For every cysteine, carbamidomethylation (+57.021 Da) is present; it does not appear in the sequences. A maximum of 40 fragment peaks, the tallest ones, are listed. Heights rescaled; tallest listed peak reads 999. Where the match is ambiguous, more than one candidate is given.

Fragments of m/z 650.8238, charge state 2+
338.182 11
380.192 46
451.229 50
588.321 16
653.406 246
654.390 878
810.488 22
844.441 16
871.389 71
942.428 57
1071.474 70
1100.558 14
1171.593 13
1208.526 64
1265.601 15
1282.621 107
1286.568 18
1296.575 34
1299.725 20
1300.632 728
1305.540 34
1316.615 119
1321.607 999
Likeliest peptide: EAQQQQHLYR - 90%
Modifications: none
Theoretical neutral mass: 1299.6320 Da
Precursor mass error: +0.8 ppm
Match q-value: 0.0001
Measured neutral mass: 1299.633 Da
Explained peaks: 1300.632 = precursor, 588.321 = y4, 844.441 = y6, 1100.558 = y8, 1171.593 = y9, 338.182 = y2

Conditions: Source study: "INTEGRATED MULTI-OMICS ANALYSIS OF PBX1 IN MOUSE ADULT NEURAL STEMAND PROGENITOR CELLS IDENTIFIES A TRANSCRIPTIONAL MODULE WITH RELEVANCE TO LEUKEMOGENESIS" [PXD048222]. The sample is from Mus musculus. The sample was digested using trypsin. The experiment used timsTOF Pro 2 as its mass spectrometer. Where isotope peaks gave a fragment's charge, it was converted to its singly charged m/z.